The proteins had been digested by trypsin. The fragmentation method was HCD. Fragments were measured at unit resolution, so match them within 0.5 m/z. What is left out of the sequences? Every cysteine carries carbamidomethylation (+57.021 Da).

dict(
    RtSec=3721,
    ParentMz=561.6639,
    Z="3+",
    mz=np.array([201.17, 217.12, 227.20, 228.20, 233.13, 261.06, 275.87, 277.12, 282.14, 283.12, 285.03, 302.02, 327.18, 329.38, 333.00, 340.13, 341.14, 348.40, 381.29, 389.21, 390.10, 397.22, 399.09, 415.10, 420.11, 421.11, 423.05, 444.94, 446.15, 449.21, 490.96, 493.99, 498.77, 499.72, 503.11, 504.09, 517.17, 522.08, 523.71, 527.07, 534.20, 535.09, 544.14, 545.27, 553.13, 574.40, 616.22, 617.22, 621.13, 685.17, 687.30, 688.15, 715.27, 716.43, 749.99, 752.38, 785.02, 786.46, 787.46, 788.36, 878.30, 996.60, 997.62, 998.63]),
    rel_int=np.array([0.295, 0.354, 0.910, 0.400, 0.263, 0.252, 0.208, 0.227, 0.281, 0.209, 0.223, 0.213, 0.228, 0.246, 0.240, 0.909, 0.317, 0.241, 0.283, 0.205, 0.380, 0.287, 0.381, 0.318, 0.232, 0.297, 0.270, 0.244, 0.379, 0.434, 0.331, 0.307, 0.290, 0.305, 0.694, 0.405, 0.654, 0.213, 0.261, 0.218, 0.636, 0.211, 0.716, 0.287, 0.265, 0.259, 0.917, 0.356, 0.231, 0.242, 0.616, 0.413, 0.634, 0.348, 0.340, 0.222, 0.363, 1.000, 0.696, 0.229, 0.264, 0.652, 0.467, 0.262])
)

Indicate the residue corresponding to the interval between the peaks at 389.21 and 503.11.
The spacing comes out at 113.90. That corresponds to asparagine (N), residue mass 114.04.

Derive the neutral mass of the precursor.
The calculation (m/z − 1.00728) × 3 returns 1681.970 Da.

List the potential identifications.
ALYPELPIAVINLEK (0.99)

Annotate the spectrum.
275.87 -> y2, 389.21 -> y3, 449.21 -> b8²⁺, 498.77 -> y9²⁺, 503.11 -> y4, 534.20 -> b10²⁺, 616.22 -> y5, 617.22 -> y5 isotope, 687.30 -> b6, 715.27 -> y6, 716.43 -> y6 isotope, 749.99 -> y13²⁺, 786.46 -> y7, 996.60 -> y9, 997.62 -> y9 isotope

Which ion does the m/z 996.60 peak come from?
At m/z 996.60 the ion is y9, which denotes the last 9 residues (PIAVINLEK), charge 1+.